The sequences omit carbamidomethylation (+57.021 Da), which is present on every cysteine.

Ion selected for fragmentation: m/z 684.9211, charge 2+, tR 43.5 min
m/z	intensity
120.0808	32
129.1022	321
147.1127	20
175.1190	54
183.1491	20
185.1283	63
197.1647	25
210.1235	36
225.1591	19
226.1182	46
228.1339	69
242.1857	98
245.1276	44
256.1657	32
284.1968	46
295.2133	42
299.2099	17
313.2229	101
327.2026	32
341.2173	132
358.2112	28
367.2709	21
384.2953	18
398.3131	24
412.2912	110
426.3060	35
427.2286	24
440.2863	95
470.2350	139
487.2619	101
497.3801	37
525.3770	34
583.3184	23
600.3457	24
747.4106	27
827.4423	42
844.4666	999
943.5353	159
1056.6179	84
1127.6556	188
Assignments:
y1	175.1190
y4	487.2619
y5	600.3457
y6	747.4106
y7	844.4666
y8	943.5353
y9	1056.6179
y10	1127.6556
b2	242.1857
b3	313.2229
b4	426.3060
b5	525.3770
y2-NH3	245.1276
y4-NH3	470.2350
y5-NH3	583.3184
y7-NH3	827.4423
b2-NH3	225.1591
b3-H2O	295.2133
a4	398.3131
a5	497.3801
AL internal	185.1283
PQ internal	226.1182
ALV internal	284.1968
PFL internal	358.2112
KALV internal	412.2912
imm(F)	120.0808
Plausible peptides:
- LKALVPFLPQSR	99%
Mods: none
Mass error: -0.9 ppm
Backbone bonds with an ion: 8 of 11
Precursor neutral mass: 1367.828 Da
Residues the ladder does not order: L1-K2, P9-S11

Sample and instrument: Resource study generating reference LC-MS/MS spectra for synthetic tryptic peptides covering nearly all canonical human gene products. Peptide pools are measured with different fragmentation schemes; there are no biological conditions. Recorded for this sample: run type: standard. Precursors were fragmented using HCD. Origin: chemical peptide synthesis.